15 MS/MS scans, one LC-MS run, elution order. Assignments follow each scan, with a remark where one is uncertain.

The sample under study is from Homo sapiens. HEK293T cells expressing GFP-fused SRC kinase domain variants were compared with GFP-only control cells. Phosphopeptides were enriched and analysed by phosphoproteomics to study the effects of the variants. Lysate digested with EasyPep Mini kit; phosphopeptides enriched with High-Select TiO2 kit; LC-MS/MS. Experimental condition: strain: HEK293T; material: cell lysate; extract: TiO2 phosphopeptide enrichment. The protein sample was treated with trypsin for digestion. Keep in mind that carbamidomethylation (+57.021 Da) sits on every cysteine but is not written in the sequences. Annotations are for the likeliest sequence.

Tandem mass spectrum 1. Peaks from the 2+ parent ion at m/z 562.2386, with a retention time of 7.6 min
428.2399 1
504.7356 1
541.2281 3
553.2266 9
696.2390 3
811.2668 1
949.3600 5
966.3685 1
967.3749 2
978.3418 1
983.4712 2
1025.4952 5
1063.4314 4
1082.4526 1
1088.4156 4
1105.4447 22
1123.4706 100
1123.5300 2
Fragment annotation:
y4 696.2390
y5 +D 811.2668
y6 +R 967.3749
b3 +RRD 428.2399
b6 +YY[+79.9663]D 949.3600
p-H2O++ 553.2266
p 1123.4706
Peptide: RRDYY[+79.9663]DR, probability 0.65; or RRDY[+79.9663]YDR, probability 0.25
Species: Homo sapiens

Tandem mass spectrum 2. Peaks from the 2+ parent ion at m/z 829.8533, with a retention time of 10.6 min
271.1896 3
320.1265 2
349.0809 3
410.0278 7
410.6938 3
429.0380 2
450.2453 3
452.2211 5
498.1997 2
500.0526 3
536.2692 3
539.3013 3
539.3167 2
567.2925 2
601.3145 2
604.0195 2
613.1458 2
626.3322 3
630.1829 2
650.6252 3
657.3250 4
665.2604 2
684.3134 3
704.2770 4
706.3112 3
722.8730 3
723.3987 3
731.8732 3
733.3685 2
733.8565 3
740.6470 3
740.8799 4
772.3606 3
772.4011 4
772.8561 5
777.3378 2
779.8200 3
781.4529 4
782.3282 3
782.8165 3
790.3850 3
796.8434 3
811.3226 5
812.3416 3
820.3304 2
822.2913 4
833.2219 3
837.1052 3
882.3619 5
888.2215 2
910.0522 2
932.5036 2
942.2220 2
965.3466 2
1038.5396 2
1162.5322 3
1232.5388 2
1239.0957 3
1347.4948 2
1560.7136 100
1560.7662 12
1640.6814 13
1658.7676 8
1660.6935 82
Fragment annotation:
y4 498.1997
y8 882.3619
b4 539.3013
b5 +S[+79.9663] 706.3112
b6 +A 777.3378
Peptide: RRPES[+79.9663]APAESSPS[+79.9663]K, probability 0.50; or RRPES[+79.9663]APAESS[+79.9663]PSK, probability 0.35
Species: Homo sapiens

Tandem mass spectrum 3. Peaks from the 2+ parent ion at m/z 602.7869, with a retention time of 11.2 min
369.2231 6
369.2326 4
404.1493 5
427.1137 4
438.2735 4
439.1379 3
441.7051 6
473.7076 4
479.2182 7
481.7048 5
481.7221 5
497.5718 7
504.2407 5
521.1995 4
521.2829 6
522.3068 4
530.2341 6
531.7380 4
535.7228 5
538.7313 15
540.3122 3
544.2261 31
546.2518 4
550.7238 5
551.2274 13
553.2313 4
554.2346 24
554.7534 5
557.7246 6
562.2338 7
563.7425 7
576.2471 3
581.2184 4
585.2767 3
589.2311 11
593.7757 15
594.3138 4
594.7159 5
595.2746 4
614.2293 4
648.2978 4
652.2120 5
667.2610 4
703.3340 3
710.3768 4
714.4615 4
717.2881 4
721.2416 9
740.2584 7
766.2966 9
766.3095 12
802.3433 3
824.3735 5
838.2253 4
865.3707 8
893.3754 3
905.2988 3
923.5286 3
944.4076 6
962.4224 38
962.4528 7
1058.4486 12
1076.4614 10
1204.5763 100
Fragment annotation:
y6 766.2966
y7 +V 865.3707
y8 +P 962.4224
y8++ 481.7221
y9 +N 1076.4614
y9++ 538.7313
b5 540.3122
b9 1058.4486
y8-H2O 944.4076
b5-H2O 522.3068
b7-H2O 710.3768
p-H2O++ 593.7757
Peptide: KNPVTSTY[+79.9663]SK, probability 0.99
Precursor mass error: +4.6 ppm
Cleavages seen: 6 of 9
Species: Homo sapiens
Order taken from the database: S6-S9

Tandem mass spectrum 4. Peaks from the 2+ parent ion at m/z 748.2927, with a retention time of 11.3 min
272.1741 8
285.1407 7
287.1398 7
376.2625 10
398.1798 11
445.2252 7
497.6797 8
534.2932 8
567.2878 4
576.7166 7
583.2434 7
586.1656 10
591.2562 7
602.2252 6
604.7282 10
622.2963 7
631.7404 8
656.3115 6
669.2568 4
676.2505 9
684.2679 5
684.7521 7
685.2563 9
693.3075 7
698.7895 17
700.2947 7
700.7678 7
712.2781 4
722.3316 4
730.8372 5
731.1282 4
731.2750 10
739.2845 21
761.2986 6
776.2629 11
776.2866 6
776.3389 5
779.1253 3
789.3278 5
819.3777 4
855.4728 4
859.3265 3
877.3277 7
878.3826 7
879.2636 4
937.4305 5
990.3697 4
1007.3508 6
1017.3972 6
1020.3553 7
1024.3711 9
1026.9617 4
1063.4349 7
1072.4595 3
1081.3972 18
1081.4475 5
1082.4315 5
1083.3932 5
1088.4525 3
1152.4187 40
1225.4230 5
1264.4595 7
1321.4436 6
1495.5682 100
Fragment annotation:
y2 +PR 272.1741
y6 776.2866
y7 +T 877.3277
y8 +M[+15.9949] 1024.3711
y9 +G 1081.3972
y10 +A 1152.4187
y10++ 576.7166
y12++ +SQ 684.2679
b10 1020.3553
b13 +GM[+15.9949]P 1321.4436
y7-H2O 859.3265
y8-NH3 1007.3508
y9-CH4SO 1017.3972
y11-H2O++ 631.7404
b7-NH3 602.2252
p-H2O++ 739.2845
Peptide: GASQAGM[+15.9949]TGY[+79.9663]GM[+15.9949]PR, probability 0.99
Precursor mass error: +5.1 ppm
Cleavages seen: 9 of 13
Order taken from the database: G1-A2, S3-Q4, G9-Y10, G11-M12

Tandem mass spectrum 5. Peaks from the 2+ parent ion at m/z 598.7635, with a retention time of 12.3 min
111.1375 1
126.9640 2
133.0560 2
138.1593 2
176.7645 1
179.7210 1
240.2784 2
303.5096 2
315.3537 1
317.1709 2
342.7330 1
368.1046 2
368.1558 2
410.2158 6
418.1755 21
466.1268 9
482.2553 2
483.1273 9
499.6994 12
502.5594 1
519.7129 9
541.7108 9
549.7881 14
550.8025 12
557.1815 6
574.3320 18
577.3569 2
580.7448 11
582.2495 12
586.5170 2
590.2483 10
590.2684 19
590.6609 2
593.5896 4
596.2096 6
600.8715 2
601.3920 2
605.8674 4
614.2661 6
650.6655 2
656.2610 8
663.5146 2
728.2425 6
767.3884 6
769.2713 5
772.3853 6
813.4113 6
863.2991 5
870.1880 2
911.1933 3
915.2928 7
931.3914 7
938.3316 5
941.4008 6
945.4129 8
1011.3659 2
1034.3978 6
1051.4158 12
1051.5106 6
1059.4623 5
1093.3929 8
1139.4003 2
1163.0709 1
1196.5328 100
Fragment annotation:
y5 574.3320
y7 +Y[+79.9663]N 931.3914
y8 +Q 1059.4623
p-NH3++ 590.2483
Peptide: HQY[+79.9663]NAQLSR, probability 0.90
Precursor mass error: -0.9 ppm
Cleavages seen: 3 of 8
Species: Homo sapiens
Order taken from the database: Y3-N4, A5-R9

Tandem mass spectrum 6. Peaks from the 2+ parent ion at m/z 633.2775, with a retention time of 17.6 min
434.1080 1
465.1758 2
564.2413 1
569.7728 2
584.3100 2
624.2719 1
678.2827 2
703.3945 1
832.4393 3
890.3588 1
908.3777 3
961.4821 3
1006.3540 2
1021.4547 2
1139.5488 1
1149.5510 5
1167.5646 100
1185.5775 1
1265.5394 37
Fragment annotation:
y6 703.3945
y7 +E 832.4393
y8 +E 961.4821
b3 +S[+79.9663]HE 434.1080
b8 1006.3540
b4-H3PO4 465.1758
b5-H3PO4 564.2413
b6-H3PO4 678.2827
b8-H3PO4 908.3777
b9-H3PO4 1021.4547
p-H2O++ 624.2719
p 1265.5394
Peptide: S[+79.9663]HEEVNTELK, probability 0.90
Precursor mass error: +5.4 ppm
Cleavages seen: 4 of 9
Species: Homo sapiens
Order taken from the database: S1-H2, V5-E8, L9-K10

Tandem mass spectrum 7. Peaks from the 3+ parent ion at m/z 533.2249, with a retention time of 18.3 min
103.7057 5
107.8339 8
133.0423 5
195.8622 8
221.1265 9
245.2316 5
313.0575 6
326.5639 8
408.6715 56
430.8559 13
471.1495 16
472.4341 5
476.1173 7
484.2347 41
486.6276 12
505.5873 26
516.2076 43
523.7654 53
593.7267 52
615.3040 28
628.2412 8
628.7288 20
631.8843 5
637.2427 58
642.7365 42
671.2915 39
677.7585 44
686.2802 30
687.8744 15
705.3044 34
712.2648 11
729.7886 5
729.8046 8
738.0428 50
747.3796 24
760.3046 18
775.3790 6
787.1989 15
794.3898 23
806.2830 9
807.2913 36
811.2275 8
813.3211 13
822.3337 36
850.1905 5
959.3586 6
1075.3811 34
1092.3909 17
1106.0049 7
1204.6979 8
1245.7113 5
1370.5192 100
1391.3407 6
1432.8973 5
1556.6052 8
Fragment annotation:
y9++ 593.7267
y10++ +S 637.2427
y11 +P 1370.5192
b6 712.2648
y10-H2O++ 628.2412
y10-NH3++ 628.7288
Peptide: NLPSGY[+79.9663]GY[+79.9663]RPASR, probability 0.85
Precursor mass error: +2.6 ppm
Cleavages seen: 4 of 12
Species: Homo sapiens
Order taken from the database: N1-L2, G5-Y6, G7-R13

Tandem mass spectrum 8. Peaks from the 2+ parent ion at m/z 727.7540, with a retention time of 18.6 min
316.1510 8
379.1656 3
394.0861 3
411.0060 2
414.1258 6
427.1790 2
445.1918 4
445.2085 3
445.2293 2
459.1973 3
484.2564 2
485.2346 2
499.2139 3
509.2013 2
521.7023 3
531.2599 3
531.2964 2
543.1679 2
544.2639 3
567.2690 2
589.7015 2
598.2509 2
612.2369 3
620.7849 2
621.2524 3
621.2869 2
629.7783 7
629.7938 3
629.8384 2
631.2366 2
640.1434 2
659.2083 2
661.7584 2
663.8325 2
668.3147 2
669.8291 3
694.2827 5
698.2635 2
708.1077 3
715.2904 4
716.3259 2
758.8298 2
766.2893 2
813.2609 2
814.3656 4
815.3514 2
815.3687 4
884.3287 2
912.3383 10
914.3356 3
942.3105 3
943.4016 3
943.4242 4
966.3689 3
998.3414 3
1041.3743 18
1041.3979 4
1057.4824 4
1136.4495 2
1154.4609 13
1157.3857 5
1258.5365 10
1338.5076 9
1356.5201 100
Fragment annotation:
y3 +LS[+79.9663]D 414.1258
y4 +E 543.1679
b7 813.2609
b8 +V 912.3383
b9 +E 1041.3743
b10 +L 1154.4609
y3-H3PO4 316.1510
y4-H3PO4 445.1918
y5-H3PO4 544.2639
y10-H3PO4 1157.3857
b7-H3PO4 715.2904
b9-H3PO4 943.4016
b10-H2O 1136.4495
b11-H3PO4++ 612.2369
internal-VELS[+79.9663] 509.2013
Peptide: AKSEDS[+79.9663]DVELS[+79.9663]D, probability 0.60; or AKS[+79.9663]EDSDVELS[+79.9663]D, probability 0.35
Species: Homo sapiens

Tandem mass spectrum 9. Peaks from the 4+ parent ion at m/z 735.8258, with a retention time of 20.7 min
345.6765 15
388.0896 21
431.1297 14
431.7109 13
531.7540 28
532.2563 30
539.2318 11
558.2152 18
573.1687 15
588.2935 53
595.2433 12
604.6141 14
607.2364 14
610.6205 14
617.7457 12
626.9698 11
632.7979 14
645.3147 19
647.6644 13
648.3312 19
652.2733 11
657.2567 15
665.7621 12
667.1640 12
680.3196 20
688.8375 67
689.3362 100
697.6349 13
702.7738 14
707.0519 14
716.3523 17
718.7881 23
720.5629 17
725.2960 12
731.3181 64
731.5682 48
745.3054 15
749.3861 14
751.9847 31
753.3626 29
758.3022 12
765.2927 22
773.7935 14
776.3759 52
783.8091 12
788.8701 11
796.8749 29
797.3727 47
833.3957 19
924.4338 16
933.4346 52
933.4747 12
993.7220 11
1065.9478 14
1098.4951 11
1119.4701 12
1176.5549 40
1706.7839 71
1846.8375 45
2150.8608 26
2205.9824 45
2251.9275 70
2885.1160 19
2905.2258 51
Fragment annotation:
y5 648.3312
y6 +T 749.3861
y9++ +PSE 531.7540
y10 +N 1176.5549
y12++ +LS 688.8375
y13++ +E 753.3626
y14++ +S 796.8749
y15 +N 1706.7839
y20 2251.9275
b5 588.2935
b6 +T 689.3362
b7 +S 776.3759
b8 +G 833.3957
b11++ +Y[+79.9663]GT 617.7457
y12-NH3++ 680.3196
y17-H2O 1846.8375
y17-NH3++ 924.4338
b10-H2O++ 558.2152
b12-H2O++ 665.7621
b14-H2O++ 773.7935
p-H2O++++ 731.3181
p-NH3++++ 731.5682
internal-SGY[+79.9663] 388.0896
y9++ isotope 532.2563
y14++ isotope 797.3727
Peptide: RGPNYTSGY[+79.9663]GTNSELSNPSETESERK, probability 0.85
Precursor mass error: +5.8 ppm
Cleavages seen: 12 of 25
Species: Homo sapiens
Order taken from the database: R1-Y5, Y9-T11, L15-S16, P18-E20, E22-K26

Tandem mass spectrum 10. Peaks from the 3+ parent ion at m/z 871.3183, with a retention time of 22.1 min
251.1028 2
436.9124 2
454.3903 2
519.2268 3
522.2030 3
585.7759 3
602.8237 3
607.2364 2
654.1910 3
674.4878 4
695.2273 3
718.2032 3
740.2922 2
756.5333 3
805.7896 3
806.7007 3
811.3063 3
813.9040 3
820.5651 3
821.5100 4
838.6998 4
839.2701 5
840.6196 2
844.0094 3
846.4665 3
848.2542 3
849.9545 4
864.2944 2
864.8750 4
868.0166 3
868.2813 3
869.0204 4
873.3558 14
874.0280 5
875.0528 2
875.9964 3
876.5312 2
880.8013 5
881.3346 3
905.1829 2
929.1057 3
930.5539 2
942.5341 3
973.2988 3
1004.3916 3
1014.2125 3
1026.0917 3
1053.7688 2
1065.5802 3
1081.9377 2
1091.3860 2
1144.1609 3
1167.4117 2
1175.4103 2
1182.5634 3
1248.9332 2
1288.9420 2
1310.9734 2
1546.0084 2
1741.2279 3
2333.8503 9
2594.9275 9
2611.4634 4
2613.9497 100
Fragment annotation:
y21 2333.8503
y21++ 1167.4117
y22++ +Y 1248.9332
b7 740.2922
y13-NH3++ 805.7896
a2 251.1028
Peptide: DYGPGSYGGMDRDY[+79.9663]GHGSY[+79.9663]GGQR, probability 0.25; or DYGPGSY[+79.9663]GGMDRDY[+79.9663]GHGSYGGQR, probability 0.10; or DYGPGSYGGMDRDY[+79.9663]GHGS[+79.9663]YGGQR, probability 0.05; or DYGPGSY[+79.9663]GGMDRDYGHGSY[+79.9663]GGQR, probability 0.05

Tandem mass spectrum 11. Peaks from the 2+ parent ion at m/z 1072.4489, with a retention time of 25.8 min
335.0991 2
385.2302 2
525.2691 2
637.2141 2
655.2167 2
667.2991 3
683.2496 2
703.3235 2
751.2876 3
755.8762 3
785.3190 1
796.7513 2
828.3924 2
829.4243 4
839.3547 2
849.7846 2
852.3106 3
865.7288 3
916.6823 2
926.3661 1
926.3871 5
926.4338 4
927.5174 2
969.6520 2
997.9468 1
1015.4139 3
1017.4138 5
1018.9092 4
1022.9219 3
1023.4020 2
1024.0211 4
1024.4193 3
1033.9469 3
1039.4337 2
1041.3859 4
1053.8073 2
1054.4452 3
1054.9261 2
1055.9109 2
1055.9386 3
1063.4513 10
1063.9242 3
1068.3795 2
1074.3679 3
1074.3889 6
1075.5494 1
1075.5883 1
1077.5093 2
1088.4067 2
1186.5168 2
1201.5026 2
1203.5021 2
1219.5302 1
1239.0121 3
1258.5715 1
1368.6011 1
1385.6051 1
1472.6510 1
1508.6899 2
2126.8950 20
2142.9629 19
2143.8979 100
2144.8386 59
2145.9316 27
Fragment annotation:
y7 839.3547
y8 +S 926.3661
y9 +I 1039.4337
y10 +F 1186.5168
y12 +QA 1385.6051
y13 +S 1472.6510
y8-H3PO4 828.3924
y12-NH3 1368.6011
b6-NH3 655.2167
b10-NH3 1088.4067
b11-NH3 1201.5026
p-H2O++ 1063.4513
p-NH3++ 1063.9242
Peptide: QPEDDSSQAFISTQNGS[+79.9663]PR, probability 0.70; or QPEDDSSQAFIS[+79.9663]TQNGSPR, probability 0.10; or QPEDDSSQAFIST[+79.9663]QNGSPR, probability 0.10
Species: Homo sapiens

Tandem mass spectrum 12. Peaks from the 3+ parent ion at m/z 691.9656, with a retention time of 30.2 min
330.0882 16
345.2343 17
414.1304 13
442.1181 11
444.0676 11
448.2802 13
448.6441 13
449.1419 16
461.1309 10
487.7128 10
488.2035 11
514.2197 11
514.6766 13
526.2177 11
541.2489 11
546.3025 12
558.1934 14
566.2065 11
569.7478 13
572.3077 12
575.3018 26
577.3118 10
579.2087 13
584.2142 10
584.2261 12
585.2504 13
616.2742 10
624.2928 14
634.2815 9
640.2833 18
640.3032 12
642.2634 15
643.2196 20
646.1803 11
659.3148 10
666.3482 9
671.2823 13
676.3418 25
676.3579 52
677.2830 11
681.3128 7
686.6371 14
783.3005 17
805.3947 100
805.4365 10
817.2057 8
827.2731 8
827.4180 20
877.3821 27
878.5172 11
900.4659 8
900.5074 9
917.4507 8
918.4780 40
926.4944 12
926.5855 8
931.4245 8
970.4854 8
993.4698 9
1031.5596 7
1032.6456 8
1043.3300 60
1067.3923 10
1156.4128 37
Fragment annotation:
y5 575.3018
y6 +T 676.3579
y7 +E 805.3947
y8 +L 918.4780
y9 +L 1031.5596
b5 584.2261
b6++ +Y[+79.9663] 414.1304
b8 +SE 1043.3300
b9 +L 1156.4128
y8-H2O 900.4659
b7-H2O++ 448.6441
Peptide: HCASQY[+79.9663]SELLETTETPK, probability 0.90
Precursor mass error: -0.6 ppm
Cleavages seen: 7 of 16
Species: Homo sapiens
Order taken from the database: H1-Q5, S7-E8, T13-K17

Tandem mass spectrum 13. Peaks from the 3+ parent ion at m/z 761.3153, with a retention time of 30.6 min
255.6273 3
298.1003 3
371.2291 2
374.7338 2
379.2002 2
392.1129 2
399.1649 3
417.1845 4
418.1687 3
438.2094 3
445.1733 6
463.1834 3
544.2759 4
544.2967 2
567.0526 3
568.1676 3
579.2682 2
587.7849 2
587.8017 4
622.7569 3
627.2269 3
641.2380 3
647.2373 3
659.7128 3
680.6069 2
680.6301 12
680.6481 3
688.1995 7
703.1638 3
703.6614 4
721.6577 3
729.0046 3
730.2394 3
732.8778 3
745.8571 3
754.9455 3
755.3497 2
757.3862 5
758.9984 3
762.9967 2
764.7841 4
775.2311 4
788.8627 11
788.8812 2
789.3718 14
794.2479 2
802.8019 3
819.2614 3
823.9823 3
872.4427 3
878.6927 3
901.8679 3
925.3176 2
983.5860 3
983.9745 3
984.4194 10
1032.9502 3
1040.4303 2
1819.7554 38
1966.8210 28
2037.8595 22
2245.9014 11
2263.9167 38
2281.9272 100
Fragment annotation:
y7 757.3862
y7++ 379.2002
y10++ +SKD 544.2759
y11++ +S 587.7849
y14++ +SWE 788.8627
y15 +Y[+79.9663] 1819.7554
y16 +F 1966.8210
y17 +A 2037.8595
b4 463.1834
y11-NH3++ 579.2682
y15-NH3++ 901.8679
b3-H2O 298.1003
b4-H2O 445.1733
b5-H2O 688.1995
b6-H2O 775.2311
b13-H2O++ 802.8019
p 2281.9272
Peptide: EDAFY[+79.9663]SWESSKDPAEQQGK, probability 0.90
Precursor mass error: +1.2 ppm
Cleavages seen: 7 of 18
Species: Homo sapiens
Order taken from the database: E1-D2, S6-E8, S10-D12, P13-K19

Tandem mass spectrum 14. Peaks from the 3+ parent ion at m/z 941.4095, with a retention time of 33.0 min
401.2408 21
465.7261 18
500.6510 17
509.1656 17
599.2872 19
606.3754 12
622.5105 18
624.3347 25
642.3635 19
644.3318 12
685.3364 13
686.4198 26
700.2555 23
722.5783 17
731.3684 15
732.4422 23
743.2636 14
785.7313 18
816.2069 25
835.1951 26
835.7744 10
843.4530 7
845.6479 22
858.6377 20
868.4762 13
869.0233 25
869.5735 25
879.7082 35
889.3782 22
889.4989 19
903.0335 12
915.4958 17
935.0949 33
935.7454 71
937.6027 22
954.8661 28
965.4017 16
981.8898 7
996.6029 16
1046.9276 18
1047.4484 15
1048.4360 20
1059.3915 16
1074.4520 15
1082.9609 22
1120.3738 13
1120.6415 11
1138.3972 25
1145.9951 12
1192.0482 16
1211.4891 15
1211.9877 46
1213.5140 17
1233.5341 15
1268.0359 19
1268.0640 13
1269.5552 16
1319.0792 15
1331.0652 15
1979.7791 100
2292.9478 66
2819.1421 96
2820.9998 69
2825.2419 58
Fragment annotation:
y15++ 954.8661
y16 +A 1979.7791
y17++ +I 1046.9276
y19 +EA 2292.9478
y20++ +E 1211.4891
y21++ +L 1268.0359
b4 401.2408
b8 843.4530
y16-NH3++ 981.8898
p-NH3+++ 935.7454
Peptide: SVTLEEAIAEQNESERCEY[+79.9663]SVGNK, probability 0.75; or SVTLEEAIAEQNESERCEYS[+79.9663]VGNK, probability 0.10
Species: Homo sapiens

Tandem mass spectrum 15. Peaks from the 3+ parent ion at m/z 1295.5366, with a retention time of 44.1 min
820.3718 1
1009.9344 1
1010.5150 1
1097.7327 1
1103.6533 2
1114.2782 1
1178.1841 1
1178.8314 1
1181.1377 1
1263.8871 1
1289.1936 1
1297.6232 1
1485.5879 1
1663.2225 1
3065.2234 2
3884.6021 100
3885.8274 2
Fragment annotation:
y29 3065.2234
y31++ +LF 1663.2225
b7 820.3718
p 3884.6021
Peptide: DTLDDLFPNEDEQS[+79.9663]PAPS[+79.9663]PGGGDVSGQHGGYEIPAR, probability 0.15; or DTLDDLFPNEDEQSPAPS[+79.9663]PGGGDVSGQHGGY[+79.9663]EIPAR, probability 0.15; or DTLDDLFPNEDEQS[+79.9663]PAPSPGGGDVSGQHGGY[+79.9663]EIPAR, probability 0.10; or DTLDDLFPNEDEQS[+79.9663]PAPSPGGGDVS[+79.9663]GQHGGYEIPAR, probability 0.05